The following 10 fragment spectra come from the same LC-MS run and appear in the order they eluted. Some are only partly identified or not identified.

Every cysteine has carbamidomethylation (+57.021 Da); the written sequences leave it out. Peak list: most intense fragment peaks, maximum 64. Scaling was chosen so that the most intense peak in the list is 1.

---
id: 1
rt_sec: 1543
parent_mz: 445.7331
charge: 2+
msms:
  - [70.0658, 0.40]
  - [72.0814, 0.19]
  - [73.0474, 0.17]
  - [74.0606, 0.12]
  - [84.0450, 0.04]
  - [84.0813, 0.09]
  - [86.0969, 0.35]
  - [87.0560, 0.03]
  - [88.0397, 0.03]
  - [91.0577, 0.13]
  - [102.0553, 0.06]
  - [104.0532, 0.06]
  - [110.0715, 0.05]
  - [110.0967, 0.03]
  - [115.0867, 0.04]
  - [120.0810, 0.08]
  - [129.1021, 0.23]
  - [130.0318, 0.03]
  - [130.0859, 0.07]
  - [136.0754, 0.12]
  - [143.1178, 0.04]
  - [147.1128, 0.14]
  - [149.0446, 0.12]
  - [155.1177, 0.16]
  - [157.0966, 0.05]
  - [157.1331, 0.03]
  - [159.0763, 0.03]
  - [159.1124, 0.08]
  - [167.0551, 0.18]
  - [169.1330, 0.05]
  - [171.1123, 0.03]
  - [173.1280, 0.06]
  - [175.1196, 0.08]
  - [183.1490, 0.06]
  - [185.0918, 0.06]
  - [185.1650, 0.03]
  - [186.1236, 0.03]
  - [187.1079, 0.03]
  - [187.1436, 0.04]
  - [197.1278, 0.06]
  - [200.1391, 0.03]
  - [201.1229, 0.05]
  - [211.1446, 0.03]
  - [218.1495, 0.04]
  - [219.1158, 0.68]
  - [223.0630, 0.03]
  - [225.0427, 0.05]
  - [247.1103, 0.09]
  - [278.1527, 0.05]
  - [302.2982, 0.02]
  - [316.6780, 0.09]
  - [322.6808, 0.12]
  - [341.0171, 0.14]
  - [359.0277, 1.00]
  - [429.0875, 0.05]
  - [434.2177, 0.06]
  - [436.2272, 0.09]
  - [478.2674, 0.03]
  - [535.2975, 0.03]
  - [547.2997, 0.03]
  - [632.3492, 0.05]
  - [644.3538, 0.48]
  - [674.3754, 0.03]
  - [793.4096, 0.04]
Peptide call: PSVETVMK
Chance of being right: 70%
Could also be: something unlisted (30%)
Ion assignments:
imm P: 70.0658
imm V: 72.0814
imm T: 74.0606
imm E-H2O: 84.0450
imm K-NH3: 84.0813
imm E: 102.0553
imm M: 104.0532
y1-H2O: 129.1021
y1-NH3: 130.0859
y1: 147.1128
a2: 157.0966
b2: 185.0918
y2: 278.1527
y4: 478.2674
y7: 793.4096

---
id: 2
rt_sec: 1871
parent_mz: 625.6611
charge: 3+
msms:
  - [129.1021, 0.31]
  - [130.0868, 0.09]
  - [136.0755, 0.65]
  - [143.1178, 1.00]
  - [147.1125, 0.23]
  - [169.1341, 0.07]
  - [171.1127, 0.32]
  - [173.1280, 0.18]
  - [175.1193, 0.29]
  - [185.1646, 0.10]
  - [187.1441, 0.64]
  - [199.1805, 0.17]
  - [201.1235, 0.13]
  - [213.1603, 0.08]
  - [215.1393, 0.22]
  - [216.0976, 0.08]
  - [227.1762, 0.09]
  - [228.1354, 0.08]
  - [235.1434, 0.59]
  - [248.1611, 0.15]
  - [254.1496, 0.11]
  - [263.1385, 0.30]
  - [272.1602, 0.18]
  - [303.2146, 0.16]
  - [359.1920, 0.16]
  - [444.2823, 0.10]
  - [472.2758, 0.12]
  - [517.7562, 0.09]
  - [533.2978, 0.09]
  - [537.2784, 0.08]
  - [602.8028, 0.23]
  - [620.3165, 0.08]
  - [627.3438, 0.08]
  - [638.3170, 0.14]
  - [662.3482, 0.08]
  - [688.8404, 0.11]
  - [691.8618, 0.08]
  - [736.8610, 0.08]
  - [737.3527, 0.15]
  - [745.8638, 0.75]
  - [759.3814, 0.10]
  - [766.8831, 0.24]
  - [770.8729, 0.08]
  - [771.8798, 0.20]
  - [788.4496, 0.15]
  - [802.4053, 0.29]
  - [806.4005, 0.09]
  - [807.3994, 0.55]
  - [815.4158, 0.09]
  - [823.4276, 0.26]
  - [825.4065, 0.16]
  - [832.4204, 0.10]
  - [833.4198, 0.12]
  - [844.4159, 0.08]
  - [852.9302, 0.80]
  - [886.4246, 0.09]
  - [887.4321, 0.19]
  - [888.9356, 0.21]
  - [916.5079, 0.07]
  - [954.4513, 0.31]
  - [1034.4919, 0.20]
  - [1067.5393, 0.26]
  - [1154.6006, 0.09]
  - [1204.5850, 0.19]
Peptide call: GITINTAHVE[+14.0157]YETEKR
Chance of being right: 40%
Could also be: something unlisted (60%)
Ion assignments:
imm Y: 136.0755
a2: 143.1178
b2: 171.1127
y1: 175.1193
int IT-CO: 187.1441
int IT: 215.1393
int NT: 216.0976
int IN: 228.1354
b3-H2O: 254.1496
b3: 272.1602
y2: 303.2146
int TEK: 359.1920
y4: 533.2978
y9^2: 602.8028
y10^2: 638.3170
y5: 662.3482
y11^2: 688.8404
y12-H2O^2: 736.8610
y12-NH3^2: 737.3527
y12^2: 745.8638
y13^2: 802.4053
y6-H2O: 807.3994
y6: 825.4065
y14-NH3^2: 844.4159
y14^2: 852.9302
y8: 1067.5393
y9: 1204.5850

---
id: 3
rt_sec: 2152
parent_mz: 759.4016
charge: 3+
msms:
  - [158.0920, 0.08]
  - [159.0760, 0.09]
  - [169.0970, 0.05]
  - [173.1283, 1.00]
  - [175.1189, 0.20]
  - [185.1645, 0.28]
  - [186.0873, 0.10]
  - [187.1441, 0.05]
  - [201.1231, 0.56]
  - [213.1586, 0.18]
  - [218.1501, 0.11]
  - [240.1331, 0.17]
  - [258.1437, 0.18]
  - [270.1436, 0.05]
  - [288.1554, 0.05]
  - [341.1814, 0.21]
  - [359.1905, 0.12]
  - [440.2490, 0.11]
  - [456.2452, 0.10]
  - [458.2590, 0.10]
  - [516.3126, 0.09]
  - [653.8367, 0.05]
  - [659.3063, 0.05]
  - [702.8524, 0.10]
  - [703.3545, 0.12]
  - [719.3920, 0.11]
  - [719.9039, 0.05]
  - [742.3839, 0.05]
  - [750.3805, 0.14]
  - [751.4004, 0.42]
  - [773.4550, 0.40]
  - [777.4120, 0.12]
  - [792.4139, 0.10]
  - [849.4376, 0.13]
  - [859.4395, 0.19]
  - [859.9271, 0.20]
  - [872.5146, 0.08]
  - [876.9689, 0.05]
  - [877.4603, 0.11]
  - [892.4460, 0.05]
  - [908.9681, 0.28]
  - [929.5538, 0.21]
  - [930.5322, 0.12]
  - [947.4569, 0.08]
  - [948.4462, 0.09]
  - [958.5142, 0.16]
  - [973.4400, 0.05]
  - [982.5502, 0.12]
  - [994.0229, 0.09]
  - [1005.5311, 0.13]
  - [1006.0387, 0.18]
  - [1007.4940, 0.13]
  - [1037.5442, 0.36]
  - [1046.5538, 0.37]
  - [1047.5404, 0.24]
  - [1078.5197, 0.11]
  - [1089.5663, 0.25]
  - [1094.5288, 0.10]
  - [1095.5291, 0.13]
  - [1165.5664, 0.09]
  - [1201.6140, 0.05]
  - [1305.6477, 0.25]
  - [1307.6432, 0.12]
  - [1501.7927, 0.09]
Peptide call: TVSAVVTDPTEKPATPM[+15.9949]ISSVK picked at isotope +2
Chance of being right: 85%
Could also be: something unlisted (15%)
Formula: C98H168N24O35S
Calculated mass: 2273.1825 Da
Intensity explained: 50%
Ion assignments:
int SA: 159.0760
int PA: 169.0970
a2: 173.1283
b2: 201.1231
int EK-H2O: 240.1331
int EK: 258.1437
b3-H2O: 270.1436
b3: 288.1554
b4-H2O: 341.1814
b4: 359.1905
b5-H2O: 440.2490
int PTEK: 456.2452
b5: 458.2590
y14-H2O^2: 742.3839
y14^2: 751.4004
y7: 777.4120
y16^2: 859.4395
y17-CH4SO^2: 876.9689
y17^2: 908.9681
y18^2: 958.5142
y10-CH4SO: 982.5502
y19^2: 994.0229
y20^2: 1037.5442
y10: 1046.5538
y14: 1501.7927

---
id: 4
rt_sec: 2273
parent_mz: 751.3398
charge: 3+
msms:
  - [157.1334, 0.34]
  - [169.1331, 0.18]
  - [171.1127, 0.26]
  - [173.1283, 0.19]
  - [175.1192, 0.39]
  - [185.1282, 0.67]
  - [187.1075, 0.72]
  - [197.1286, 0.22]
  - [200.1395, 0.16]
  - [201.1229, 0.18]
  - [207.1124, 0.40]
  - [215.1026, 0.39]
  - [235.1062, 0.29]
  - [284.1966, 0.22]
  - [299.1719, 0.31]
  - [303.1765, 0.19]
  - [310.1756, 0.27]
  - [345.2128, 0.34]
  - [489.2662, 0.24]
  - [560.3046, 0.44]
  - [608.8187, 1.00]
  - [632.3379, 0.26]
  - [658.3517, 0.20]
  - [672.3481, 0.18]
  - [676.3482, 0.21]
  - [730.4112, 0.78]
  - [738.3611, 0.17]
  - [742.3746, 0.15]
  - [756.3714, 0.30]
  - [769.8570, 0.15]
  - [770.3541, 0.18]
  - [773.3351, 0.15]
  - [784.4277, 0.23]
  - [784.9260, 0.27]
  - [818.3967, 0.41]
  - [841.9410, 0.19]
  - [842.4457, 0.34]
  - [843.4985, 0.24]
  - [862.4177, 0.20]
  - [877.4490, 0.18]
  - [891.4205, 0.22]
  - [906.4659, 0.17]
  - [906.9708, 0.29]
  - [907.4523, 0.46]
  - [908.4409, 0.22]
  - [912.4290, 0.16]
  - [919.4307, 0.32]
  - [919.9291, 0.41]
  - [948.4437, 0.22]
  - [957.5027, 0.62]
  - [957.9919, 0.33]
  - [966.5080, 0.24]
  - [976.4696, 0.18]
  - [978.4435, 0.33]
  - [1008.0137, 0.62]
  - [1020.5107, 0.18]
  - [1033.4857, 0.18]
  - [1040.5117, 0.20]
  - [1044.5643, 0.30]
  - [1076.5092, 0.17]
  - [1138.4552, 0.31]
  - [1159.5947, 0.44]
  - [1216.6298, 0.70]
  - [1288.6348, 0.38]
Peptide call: AFEHGITPIM[+15.9949]CCGESLEQR picked at isotope +1
Chance of being right: 90%
Formula: C93H147N27O32S3
Calculated mass: 2249.9868 Da
Intensity explained: 13%
Ion assignments:
y1: 175.1192
y2: 303.1765
y5: 632.3379
b7-H2O: 738.3611
b7: 756.3714
y7: 818.3967
b9: 966.5080
y8: 978.4435
y9: 1138.4552

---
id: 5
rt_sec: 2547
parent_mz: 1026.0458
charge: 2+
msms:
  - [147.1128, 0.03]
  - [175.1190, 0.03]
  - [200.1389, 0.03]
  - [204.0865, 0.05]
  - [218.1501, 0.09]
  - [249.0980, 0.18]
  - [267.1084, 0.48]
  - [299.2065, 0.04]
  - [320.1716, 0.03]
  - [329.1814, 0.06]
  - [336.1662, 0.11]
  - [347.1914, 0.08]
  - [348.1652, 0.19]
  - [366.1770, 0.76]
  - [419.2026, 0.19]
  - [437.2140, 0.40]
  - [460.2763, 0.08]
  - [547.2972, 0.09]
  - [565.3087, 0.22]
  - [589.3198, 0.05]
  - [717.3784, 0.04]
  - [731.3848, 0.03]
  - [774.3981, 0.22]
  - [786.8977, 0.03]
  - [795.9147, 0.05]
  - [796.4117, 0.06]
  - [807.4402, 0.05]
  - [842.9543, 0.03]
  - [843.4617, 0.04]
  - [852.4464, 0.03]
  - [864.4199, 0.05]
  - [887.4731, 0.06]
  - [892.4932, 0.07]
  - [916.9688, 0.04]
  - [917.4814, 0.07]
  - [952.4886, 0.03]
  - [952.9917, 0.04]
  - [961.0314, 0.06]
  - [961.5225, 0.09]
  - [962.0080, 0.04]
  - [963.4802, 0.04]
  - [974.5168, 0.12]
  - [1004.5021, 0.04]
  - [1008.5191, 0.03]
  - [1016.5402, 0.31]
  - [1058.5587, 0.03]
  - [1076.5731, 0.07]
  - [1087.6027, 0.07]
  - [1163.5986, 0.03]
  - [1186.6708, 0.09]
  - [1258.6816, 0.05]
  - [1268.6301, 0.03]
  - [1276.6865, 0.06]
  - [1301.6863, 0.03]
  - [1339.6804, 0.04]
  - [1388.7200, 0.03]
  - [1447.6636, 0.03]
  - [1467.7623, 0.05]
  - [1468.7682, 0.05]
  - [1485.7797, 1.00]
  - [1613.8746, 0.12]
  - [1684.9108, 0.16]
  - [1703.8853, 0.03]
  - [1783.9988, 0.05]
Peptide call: EHVAKPSDVLSIGQEIEAK picked at isotope +1
Chance of being right: 99%
Formula: C89H148N24O31
Calculated mass: 2049.0742 Da
Intensity explained: 92%
Ion assignments:
y1: 147.1128
y2-H2O: 200.1389
y2: 218.1501
b2-H2O: 249.0980
b2: 267.1084
int VAK: 299.2065
y3-H2O: 329.1814
y3: 347.1914
b3-H2O: 348.1652
b3: 366.1770
b4-H2O: 419.2026
b4: 437.2140
y4: 460.2763
b5-H2O: 547.2972
b5: 565.3087
y5: 589.3198
y6: 717.3784
b14^2: 731.3848
y7: 774.3981
b15-H2O^2: 786.8977
b15^2: 795.9147
b15^2 iso1: 796.4117
y15^2: 807.4402
y16^2: 842.9543
y16^2 iso1: 843.4617
b16^2: 852.4464
b8: 864.4199
y8: 887.4731
y17^2: 892.4932
b17^2: 916.9688
b18^2: 952.4886
b18^2 iso1: 952.9917
y18^2: 961.0314
b9: 963.4802
y9: 974.5168
p-H2O^2: 1016.5402
b10-H2O: 1058.5587
b10: 1076.5731
y10: 1087.6027
b11: 1163.5986
y11: 1186.6708
b12-H2O: 1258.6816
b12: 1276.6865
y12: 1301.6863
y13: 1388.7200
y14-H2O: 1467.7623
y14-NH3: 1468.7682
y14: 1485.7797
y15: 1613.8746
y16: 1684.9108
b16: 1703.8853
y17: 1783.9988

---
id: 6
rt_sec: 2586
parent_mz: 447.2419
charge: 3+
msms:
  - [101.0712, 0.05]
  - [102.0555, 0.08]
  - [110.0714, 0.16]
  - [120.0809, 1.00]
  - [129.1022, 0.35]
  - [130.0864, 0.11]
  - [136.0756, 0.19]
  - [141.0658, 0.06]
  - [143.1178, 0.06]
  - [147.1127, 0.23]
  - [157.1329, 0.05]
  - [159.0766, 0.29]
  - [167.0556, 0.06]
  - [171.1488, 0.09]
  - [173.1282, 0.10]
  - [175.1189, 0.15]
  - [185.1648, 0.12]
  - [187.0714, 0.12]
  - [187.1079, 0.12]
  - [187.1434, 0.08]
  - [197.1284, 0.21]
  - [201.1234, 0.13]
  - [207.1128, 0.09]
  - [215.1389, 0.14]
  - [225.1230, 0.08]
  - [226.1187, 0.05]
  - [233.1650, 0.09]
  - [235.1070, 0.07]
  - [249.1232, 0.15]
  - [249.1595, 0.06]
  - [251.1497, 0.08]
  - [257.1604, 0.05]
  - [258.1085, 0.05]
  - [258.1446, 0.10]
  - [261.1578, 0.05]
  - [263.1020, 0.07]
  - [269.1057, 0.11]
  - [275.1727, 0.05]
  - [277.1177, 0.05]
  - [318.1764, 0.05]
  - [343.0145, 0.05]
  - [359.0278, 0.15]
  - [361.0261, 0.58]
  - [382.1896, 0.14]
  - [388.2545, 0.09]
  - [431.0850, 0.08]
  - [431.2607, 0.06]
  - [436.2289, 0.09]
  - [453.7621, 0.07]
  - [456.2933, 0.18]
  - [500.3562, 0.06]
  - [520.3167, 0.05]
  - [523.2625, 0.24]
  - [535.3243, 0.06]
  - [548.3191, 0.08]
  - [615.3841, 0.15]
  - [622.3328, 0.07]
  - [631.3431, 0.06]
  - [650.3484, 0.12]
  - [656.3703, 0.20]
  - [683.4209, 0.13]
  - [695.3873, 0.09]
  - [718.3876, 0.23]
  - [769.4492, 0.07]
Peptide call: DAIMHLPQLGNK picked at isotope +3
Chance of being right: 98%
Formula: C58H97N17O17S
Calculated mass: 1335.6969 Da
Intensity explained: 22%
Ion assignments:
imm Q: 101.0712
imm H: 110.0714
y1-H2O: 129.1022
y1-NH3: 130.0864
y1: 147.1127
a2: 159.0766
b2: 187.0714
y2: 261.1578
y3: 318.1764
y4: 431.2607
y8^2: 453.7621
y6: 656.3703
y7: 769.4492

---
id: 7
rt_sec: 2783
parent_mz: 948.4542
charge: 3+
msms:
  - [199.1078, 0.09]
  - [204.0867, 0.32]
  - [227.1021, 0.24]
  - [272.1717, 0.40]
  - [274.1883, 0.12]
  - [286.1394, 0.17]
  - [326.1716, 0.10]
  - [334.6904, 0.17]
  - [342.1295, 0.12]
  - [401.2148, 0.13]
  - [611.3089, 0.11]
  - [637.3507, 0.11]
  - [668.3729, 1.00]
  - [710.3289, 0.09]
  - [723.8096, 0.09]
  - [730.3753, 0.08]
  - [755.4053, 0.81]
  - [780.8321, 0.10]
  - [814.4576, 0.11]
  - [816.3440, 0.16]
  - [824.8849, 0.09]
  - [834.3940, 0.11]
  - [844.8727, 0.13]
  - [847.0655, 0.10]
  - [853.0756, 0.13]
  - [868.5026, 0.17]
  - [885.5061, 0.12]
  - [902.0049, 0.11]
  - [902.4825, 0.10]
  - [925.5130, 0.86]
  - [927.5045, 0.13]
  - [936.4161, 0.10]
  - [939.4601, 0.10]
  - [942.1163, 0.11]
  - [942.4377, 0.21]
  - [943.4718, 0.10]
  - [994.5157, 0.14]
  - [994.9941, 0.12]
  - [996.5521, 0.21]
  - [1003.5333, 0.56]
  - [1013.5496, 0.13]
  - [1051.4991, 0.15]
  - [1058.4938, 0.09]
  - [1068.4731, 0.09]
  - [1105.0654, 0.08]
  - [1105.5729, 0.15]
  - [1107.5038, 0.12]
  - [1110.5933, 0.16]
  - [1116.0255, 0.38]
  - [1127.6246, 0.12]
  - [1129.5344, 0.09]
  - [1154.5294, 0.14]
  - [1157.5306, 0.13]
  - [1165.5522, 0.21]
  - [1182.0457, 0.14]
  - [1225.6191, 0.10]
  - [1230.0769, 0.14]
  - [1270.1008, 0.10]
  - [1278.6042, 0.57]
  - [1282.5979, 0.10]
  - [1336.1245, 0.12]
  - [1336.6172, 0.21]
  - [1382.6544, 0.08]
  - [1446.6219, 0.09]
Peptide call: IGATHGGISVGEDGATHQCLEDFALMR picked at isotope +1
Chance of being right: 90%
Formula: C119H188N36O41S2
Calculated mass: 2841.3174 Da
Intensity explained: 15%
Ion assignments:
y5: 637.3507
y11^2: 710.3289
y14^2: 824.8849
p-H2O^3: 942.1163
p-NH3^3: 942.4377
y8: 994.5157
y19^2: 1068.4731
y20-H2O^2: 1116.0255
y9: 1154.5294
y22^2: 1182.0457
y10: 1282.5979
y25^2: 1336.6172

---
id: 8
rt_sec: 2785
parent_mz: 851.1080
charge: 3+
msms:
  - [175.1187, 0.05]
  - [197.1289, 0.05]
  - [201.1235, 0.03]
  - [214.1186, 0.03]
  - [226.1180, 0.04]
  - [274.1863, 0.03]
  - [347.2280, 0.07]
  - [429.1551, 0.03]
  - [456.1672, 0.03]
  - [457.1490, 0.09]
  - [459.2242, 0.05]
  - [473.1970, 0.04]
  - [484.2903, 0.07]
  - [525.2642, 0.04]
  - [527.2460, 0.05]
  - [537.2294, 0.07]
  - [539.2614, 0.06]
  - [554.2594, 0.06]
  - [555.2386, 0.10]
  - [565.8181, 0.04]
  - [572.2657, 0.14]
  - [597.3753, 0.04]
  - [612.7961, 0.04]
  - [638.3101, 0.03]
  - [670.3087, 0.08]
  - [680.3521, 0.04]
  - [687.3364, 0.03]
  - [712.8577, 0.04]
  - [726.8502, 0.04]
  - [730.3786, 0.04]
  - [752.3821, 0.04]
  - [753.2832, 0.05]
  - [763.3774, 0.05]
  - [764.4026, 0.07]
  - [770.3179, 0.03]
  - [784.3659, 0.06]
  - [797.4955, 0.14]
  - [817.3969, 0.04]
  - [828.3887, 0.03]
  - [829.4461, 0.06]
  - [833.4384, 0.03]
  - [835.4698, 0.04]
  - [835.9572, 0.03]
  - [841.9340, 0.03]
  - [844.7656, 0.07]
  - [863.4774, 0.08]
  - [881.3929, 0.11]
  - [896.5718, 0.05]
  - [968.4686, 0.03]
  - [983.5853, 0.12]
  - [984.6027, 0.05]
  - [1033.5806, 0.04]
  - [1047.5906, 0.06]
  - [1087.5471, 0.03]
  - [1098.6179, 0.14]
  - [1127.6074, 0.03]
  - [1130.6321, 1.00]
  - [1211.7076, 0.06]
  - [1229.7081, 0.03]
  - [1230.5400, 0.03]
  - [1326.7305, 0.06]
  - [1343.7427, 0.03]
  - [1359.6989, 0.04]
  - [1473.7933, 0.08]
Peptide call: M[+15.9949]GDHPQAKPVFDLDSVSLLHTVK picked at isotope +1
Chance of being right: 95%
Formula: C113H180N30O35S
Calculated mass: 2549.2948 Da
Intensity explained: 39%
Ion assignments:
y3: 347.2280
a4: 429.1551
b4: 457.1490
int PVFD: 459.2242
y4: 484.2903
b10^2: 539.2614
y5: 597.3753
b11^2: 612.7961
b12^2: 670.3087
int PVFDLD: 687.3364
b13^2: 726.8502
b14^2: 784.3659
y7: 797.4955
b8-CH4SO: 817.3969
p-CH4SO^3: 829.4461
y15^2: 835.4698
p-H2O^3: 844.7656
b8: 881.3929
y8: 896.5718
b18-H2O^2: 968.4686
y9: 983.5853
y19^2: 1047.5906
y10: 1098.6179
y11: 1211.7076
y12: 1326.7305
y13: 1473.7933

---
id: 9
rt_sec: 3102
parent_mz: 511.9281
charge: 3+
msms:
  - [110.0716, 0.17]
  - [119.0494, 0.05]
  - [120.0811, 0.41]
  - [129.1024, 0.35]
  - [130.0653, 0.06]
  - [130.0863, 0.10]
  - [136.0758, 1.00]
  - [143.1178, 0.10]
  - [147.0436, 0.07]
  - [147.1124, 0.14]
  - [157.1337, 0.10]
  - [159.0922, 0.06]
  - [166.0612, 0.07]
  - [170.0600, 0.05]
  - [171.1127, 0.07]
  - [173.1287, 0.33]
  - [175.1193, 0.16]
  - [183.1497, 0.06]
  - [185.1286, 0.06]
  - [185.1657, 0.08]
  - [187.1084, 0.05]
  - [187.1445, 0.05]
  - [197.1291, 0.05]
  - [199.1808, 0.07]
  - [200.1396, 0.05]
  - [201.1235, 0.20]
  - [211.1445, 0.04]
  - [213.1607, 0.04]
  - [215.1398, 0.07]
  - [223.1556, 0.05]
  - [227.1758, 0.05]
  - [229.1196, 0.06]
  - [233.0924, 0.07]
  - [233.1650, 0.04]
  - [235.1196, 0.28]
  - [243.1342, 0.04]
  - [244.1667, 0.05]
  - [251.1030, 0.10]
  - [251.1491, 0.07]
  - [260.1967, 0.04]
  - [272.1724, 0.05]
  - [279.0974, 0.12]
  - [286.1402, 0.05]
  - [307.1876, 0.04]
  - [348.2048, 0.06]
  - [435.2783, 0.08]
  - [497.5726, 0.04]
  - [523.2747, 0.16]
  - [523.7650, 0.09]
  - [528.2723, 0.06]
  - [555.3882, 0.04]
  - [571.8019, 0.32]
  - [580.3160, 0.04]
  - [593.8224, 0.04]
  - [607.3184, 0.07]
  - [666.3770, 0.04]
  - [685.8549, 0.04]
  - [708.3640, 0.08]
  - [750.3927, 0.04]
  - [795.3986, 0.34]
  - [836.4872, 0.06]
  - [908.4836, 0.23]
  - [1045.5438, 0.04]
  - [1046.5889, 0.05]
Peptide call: YN[+0.9840]IPHISTGDIFR
Chance of being right: 99%
Formula: C70H104N18O21
Calculated mass: 1532.7623 Da
Error: +0.1 ppm
Intensity explained: 62%
Ion assignments:
imm H: 110.0716
imm F: 120.0811
imm Y: 136.0758
int IS-CO: 173.1287
y1: 175.1193
int IP-CO: 183.1497
int IS: 201.1235
int IP: 211.1445
int HI-CO: 223.1556
int N[+0.9840]I: 229.1196
int PH: 235.1196
a2: 251.1030
int HI: 251.1491
b2: 279.0974
int GDI: 286.1402
int IPH: 348.2048
y9^2: 523.2747
y10^2: 571.8019
y5: 607.3184
y12^2: 685.8549
y6: 708.3640
y7: 795.3986
y8: 908.4836
y9: 1045.5438

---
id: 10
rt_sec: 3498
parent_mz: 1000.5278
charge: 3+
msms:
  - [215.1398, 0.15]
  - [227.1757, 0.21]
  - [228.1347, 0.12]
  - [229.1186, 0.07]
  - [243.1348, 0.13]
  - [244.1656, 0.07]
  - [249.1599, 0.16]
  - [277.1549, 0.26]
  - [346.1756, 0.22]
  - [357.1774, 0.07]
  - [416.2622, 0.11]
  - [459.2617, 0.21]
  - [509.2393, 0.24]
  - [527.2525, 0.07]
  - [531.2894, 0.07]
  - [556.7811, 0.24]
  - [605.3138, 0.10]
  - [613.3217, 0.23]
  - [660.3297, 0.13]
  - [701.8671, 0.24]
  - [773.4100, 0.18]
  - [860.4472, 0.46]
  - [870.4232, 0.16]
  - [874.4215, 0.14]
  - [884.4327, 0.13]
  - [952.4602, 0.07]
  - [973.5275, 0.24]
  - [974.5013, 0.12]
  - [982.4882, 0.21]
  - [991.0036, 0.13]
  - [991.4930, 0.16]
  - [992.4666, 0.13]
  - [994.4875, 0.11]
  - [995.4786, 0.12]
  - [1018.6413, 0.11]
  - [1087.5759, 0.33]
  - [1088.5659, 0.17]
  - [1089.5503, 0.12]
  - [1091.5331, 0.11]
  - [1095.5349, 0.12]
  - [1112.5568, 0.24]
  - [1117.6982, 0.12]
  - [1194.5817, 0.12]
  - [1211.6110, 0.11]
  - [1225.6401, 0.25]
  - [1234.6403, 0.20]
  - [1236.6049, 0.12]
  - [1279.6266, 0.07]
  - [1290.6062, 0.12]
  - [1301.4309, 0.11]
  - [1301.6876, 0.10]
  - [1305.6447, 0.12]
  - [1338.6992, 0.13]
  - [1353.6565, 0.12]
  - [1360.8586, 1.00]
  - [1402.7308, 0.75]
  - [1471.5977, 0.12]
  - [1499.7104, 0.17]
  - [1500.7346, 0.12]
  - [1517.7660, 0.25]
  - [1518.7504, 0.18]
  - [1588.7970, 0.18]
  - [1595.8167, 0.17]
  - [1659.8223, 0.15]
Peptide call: VEGKDNNLLELIAADPAFNLSLEDLQR picked at isotope +2
Chance of being right: 99%
Formula: C131H213N35O45
Calculated mass: 2996.5455 Da
Intensity explained: 49%
Ion assignments:
int LE-CO: 215.1398
int LL: 227.1757
int NL: 228.1347
b2: 229.1186
int LE: 243.1348
int DLQ: 357.1774
y3: 416.2622
y4: 531.2894
b10^2: 556.7811
b11^2: 613.3217
y5: 660.3297
y12^2: 701.8671
y6: 773.4100
y7: 860.4472
b8: 870.4232
y8: 973.5275
y9: 1087.5759
b10-NH3: 1095.5349
b10: 1112.5568
b11: 1225.6401
y10: 1234.6403
y12: 1402.7308
y13-NH3: 1500.7346
y13: 1517.7660
y14: 1588.7970
b15: 1595.8167
y15: 1659.8223

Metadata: Enzyme: trypsin.